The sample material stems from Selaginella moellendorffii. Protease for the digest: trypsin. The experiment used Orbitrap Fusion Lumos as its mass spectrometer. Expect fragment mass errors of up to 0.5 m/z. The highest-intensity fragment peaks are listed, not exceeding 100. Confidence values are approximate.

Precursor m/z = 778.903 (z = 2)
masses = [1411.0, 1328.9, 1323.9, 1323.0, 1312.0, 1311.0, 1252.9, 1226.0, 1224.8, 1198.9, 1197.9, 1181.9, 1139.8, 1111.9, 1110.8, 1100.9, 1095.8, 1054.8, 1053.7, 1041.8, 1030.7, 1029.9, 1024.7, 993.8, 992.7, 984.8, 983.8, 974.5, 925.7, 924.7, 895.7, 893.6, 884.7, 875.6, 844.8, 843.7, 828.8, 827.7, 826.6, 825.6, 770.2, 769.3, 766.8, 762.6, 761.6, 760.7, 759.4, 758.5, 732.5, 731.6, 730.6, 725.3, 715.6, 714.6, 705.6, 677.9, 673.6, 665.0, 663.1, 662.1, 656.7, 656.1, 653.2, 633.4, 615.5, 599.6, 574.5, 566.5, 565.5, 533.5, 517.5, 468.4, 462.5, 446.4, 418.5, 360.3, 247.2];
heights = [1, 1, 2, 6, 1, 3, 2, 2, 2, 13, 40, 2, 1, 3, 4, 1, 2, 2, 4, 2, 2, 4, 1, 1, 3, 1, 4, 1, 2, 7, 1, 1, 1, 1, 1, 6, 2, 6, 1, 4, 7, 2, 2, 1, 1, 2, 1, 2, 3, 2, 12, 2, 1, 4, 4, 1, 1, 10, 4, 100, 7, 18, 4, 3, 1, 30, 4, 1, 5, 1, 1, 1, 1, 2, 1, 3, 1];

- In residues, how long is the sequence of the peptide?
  14 residues in total.

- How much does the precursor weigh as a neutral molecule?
  Using (m/z − 1.00728) × 2, the mass is 1555.791 Da.

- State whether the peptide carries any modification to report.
  The answer is no.

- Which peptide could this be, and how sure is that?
  FSPDGEFLVFLSAK, probability 99%

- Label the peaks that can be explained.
  y5 (565.5); y5 isotope (566.5); b6 (633.4); y12^2 (662.1); y13^2 (705.6); y7-NH3 (760.7); y7-NH3 isotope (761.6); precursor-H2O^2 (770.2); y8 (924.7); y8 isotope (925.7); b9 (992.7); b9 isotope (993.8); y9 (1053.7); y9 isotope (1054.8); y10 (1110.8); y10 isotope (1111.9); b11 (1252.9); y12 (1323.0); y12 isotope (1323.9)

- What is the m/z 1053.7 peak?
  m/z 1053.7 is labelled y9, which refers to the last 9 residues (EFLVFLSAK), charge 1+.

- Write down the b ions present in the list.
  b6, b9 and b11.

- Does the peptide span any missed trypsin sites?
  Zero missed sites.

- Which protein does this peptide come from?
  Acylamino-acid-releasing enzyme (SELMODRAFT_168303, D8R6F0), residues 331 to 344; the same sequence is also encoded elsewhere (other genes: 1).